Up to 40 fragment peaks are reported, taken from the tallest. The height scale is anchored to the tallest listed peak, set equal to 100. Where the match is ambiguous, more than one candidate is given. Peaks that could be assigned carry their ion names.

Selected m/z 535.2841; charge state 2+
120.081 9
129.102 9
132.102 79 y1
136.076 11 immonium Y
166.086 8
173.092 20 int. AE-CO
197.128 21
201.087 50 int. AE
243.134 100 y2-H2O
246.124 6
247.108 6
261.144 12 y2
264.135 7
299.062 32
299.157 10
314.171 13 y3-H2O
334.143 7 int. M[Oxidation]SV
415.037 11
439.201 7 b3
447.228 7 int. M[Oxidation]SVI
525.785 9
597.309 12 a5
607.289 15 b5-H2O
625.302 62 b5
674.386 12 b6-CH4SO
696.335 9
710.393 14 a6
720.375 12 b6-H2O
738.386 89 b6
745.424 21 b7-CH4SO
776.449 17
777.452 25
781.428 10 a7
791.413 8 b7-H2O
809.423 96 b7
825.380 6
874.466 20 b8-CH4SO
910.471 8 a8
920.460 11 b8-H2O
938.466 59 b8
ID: KYM[Oxidation]SVIAEL [0.99]
Chemical formula: C48H80N10O15S | Precursor mass error: +1.0 ppm | Explained intensity: 80% | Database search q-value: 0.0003 | From protein: ATP synthase mitochondrial F1 complex assembly factor 1 (ATPAF1, Q5TC12) | Taxon: Homo sapiens | Precursor neutral mass: 1068.554 Da | Residues whose order the peaks leave open: K1-M3, S4-V5

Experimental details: Species of origin: Homo sapiens. Sample details: extract: HLA-I bound peptides (immunoprecipitation). No protease was used to prepare these peptides. Fragmentation was carried out by HCD, with Orbitrap Fusion Lumos as the instrument.